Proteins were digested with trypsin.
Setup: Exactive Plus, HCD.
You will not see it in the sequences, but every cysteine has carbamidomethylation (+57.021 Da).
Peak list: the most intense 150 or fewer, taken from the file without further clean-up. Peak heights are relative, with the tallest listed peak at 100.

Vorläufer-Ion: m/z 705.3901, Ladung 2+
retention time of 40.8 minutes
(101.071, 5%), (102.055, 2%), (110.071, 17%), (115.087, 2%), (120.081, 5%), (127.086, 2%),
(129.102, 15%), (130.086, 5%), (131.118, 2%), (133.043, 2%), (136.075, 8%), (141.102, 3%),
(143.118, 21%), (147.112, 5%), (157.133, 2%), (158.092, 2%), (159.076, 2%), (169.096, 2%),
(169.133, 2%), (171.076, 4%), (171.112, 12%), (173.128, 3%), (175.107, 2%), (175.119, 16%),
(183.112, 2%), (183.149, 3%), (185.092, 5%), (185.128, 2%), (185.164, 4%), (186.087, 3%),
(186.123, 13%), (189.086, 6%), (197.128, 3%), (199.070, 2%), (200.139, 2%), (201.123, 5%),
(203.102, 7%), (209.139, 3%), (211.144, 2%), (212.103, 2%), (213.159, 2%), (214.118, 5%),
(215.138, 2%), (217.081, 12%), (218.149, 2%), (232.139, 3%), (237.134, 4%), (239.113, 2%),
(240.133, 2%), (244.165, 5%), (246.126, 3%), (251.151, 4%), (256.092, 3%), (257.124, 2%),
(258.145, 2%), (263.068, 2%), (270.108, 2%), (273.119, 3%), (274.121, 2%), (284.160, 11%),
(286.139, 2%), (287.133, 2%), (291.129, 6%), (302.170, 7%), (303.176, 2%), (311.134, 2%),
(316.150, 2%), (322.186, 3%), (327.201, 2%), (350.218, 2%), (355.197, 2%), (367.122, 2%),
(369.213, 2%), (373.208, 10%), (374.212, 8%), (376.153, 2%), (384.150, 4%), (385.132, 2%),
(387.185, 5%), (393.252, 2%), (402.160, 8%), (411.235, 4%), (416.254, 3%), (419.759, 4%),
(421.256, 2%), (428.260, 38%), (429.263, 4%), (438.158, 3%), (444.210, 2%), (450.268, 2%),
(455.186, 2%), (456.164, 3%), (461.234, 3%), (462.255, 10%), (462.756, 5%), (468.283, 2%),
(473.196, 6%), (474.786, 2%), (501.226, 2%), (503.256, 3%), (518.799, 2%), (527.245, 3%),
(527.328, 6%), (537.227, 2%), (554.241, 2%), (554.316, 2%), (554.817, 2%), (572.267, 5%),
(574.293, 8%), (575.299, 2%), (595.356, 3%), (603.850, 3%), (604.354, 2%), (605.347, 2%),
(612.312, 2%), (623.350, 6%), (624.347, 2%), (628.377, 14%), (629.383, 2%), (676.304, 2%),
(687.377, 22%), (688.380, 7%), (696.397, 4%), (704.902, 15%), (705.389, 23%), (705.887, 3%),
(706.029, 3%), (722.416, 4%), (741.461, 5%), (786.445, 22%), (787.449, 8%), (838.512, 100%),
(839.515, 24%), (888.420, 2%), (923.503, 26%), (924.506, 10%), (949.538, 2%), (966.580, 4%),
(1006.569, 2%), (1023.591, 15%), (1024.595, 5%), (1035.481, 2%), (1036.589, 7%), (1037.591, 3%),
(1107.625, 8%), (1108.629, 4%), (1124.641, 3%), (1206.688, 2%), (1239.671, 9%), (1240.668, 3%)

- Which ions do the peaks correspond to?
  175.12 -> y1; 232.14 -> y2; 428.26 -> y4; 527.33 -> y5; 628.38 -> y6; 741.46 -> y7; 838.51 -> y8; 419.76 -> y8²⁺; 966.58 -> y9; 1023.59 -> y10; 1124.64 -> y11; 1239.67 -> y12; 171.11 -> b2; 286.14 -> b3; 387.19 -> b4; 444.21 -> b5; 572.27 -> b6; 158.09 -> y1-NH3; 411.24 -> y4-NH3; 949.54 -> y9-NH3; 474.79 -> y9-H2O²⁺; 1006.57 -> y10-NH3; 554.32 -> y11-NH3²⁺; 143.12 -> a2; 258.15 -> a3; 705.39 -> prec²⁺; 159.08 -> internal TG; 169.13 -> internal VP-CO; 173.13 -> internal TV-CO; 183.11 -> internal TV-H2O; 183.15 -> internal PI-CO; 186.09 -> internal GQ; 189.09 -> internal DT-CO; 197.13 -> internal VP; 199.07 -> internal DT-H2O; 201.12 -> internal TV; 211.14 -> internal PI; 215.14 -> internal IT; 217.08 -> internal DT; 287.13 -> internal TGQ; 316.15 -> internal VDT; 402.16 -> internal DTGQ; 101.07 -> Imm-Q; 429.26 -> y4 iso1; 554.82 -> y11-NH3²⁺ iso1; 629.38 -> y6 iso1; 705.89 -> prec²⁺ iso1; 839.52 -> y8 iso1; 1024.60 -> y10 iso1; 1240.67 -> y12 iso1

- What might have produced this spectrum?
  AVDTGQPITVPVGR
Probability: 99%

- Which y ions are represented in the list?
  y1, y2, y4, y5, y6, y7, y8, y9, y10, y11 and y12.

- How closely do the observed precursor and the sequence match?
  The calculated m/z comes out at 705.3910, for an error of -1.3 ppm.

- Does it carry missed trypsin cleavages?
  No.